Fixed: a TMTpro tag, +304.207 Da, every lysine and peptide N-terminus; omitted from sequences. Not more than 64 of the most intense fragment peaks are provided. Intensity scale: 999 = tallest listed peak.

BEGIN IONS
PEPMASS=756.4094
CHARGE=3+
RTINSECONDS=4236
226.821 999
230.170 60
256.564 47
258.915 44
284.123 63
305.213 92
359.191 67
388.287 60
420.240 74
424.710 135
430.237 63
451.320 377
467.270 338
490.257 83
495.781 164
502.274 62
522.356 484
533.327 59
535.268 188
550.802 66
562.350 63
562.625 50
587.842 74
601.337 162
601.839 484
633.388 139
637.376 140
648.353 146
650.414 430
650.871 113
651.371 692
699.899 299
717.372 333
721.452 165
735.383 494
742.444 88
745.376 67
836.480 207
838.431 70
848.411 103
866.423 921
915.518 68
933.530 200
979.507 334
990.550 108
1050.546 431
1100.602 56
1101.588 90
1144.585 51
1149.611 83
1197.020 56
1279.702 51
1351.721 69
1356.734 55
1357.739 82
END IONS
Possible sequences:
1) DDLSMIAVQGPN[+0.9840]AQAK	0.99
PTMs: deamidation on N12 | Calculated mass: 2266.2124 Da | Precursor mass error: -2.7 ppm | Backbone bonds with an ion: 15 of 15
Peak annotations: 284.123 (int. PN[+0.9840]A), 305.213 (intact tag), 420.240 (b1), 451.320 (y1), 467.270 (y6++), 495.781 (y7++), 522.356 (y2), 535.268 (b2), 633.388 (y3-NH3), 648.353 (b3), 650.414 (y3), 717.372 (b4-H2O), 721.452 (y4), 735.383 (b4), 836.480 (y5), 838.431 (a5), 848.411 (b5-H2O), 866.423 (b5), 933.530 (y6), 979.507 (b6), 990.550 (y7), 1050.546 (b7), 1101.588 (y8-NH3), 1149.611 (b8)

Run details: Protease used: trypsin. Instrument of acquisition: Orbitrap Fusion Lumos.